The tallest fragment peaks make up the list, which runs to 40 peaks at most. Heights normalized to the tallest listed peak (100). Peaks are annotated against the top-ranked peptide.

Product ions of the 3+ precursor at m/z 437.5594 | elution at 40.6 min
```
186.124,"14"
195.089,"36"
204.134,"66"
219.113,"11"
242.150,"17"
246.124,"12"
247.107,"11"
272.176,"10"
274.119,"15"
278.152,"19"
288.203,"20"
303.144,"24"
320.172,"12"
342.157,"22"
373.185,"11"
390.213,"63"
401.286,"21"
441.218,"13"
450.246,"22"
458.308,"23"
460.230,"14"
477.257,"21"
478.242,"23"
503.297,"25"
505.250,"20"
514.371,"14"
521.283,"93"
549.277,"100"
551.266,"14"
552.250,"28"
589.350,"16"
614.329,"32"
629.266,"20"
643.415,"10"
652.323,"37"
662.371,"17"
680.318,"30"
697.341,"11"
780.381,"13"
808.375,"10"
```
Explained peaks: {"186.124": "y2-H2O", "204.134": "y2", "242.150": "QL internal", "303.144": "b2-NH3", "320.172": "b2", "373.185": "y3-NH3", "390.213": "y3", "450.246": "a4", "460.230": "b4-H2O", "478.242": "b4", "503.297": "y4", "521.283": "a5", "549.277": "b5", "614.329": "y5-NH3", "652.323": "a6", "680.318": "b6", "780.381": "a7", "808.375": "b7"}
Peptide call: YRGTAMQLWGK
How sure: 99%
Modifications: none
Elemental formula: C59H91N17O15S
Precursor error: -2.9 ppm
Share of listed intensity explained: 61%
Bonds covered: 7 of 10
Source protein: Radial spokehead-like protein (LMXM_07_0930, E9ALB0)
Position in protein: 35-45
Observed mass: 1309.656 Da
Residues whose order the peaks leave open: Y1-R2, G3-T4, G10-K11

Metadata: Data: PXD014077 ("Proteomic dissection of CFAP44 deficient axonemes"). The sample was prepared from Leishmania mexicana MHOM/GT/2001/U1103. Proteolysis was carried out with trypsin. Note that the data were acquired on Q Exactive with HCD fragmentation.